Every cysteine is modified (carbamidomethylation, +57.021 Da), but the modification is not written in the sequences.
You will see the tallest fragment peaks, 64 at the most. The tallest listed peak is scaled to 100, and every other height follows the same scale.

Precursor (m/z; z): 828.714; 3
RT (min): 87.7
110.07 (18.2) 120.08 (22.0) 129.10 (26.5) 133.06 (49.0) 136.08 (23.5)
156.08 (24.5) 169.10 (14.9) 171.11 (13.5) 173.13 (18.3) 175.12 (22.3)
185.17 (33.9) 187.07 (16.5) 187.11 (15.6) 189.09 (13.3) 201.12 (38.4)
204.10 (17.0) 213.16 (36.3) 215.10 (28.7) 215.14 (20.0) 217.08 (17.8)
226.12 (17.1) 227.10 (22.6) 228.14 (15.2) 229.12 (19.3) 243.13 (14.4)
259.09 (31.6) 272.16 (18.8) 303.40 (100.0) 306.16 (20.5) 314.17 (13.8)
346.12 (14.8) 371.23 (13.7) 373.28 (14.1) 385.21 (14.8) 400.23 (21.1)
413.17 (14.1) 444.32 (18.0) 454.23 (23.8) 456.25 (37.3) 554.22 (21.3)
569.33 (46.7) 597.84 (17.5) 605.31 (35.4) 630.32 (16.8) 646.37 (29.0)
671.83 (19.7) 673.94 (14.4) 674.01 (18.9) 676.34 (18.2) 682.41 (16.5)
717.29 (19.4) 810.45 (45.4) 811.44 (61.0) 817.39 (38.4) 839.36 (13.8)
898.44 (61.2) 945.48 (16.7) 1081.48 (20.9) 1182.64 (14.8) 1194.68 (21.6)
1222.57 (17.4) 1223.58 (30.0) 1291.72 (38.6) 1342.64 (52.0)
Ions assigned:
| m/z | ion |
|---|---|
| 175.12 | y1 |
| 306.16 | y2 |
| 605.31 | y5 |
| 817.39 | y7 |
| 945.48 | y8 |
| 1342.64 | y12 |
| 671.83 | y12++ |
| 898.44 | y16++ |
| 215.10 | b2 |
| 413.17 | b4-H2O |
| 1081.48 | b20-NH3++ |
| 187.11 | a2 |
| 346.12 | int. SEE |
| 454.23 | int. PEIN |
Putative peptide: VDSEEEPEINPNADKPDLGEMR, 0.90
Elemental formula: C102H162N28O42S
Share of listed intensity explained: 24%
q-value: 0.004
Stretches of unproven order: V1-D2, S3-E6, P7-N10, P11-D14, P16-D17, L18-E20

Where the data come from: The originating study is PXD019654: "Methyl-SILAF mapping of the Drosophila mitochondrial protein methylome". Taxon: Drosophila melanogaster. Digest: trypsin. Fragmentation | HCD.